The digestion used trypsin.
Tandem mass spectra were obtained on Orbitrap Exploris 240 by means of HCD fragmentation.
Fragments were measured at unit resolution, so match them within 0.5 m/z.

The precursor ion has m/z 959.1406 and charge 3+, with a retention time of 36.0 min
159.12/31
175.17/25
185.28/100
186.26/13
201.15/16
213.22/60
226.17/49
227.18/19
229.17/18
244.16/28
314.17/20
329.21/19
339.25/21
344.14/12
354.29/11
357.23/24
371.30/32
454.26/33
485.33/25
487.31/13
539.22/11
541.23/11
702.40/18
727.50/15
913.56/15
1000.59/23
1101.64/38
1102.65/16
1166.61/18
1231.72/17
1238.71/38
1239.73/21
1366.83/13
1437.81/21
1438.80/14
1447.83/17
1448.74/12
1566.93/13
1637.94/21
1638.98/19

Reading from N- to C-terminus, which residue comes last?
R, that is, arginine.

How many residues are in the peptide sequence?
The peptide is 26 residues long.

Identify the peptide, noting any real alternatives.
IVEDSPQIDLQAEAQHTSGEIENPVR (0.99)

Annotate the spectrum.
- y1, 175.17
- a2, 185.28
- b2, 213.22
- b4^2+, 229.17
- y3-17, 354.29
- y3, 371.30
- y4, 485.33
- y6, 727.50
- y8, 913.56
- y9, 1000.59
- y10, 1101.64
- y10 13C, 1102.65
- y21^2+, 1166.61
- y11 or b11, 1238.71
- y12, 1366.83
- y13, 1437.81
- y14, 1566.93
- y15 or b15, 1637.94

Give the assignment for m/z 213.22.
That's b2 at m/z 213.22, in other words the first 2 residues (IV), charge 1+.

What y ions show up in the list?
y1, y3, y4, y6, y8, y9, y10, y12, y13, y14 and y21.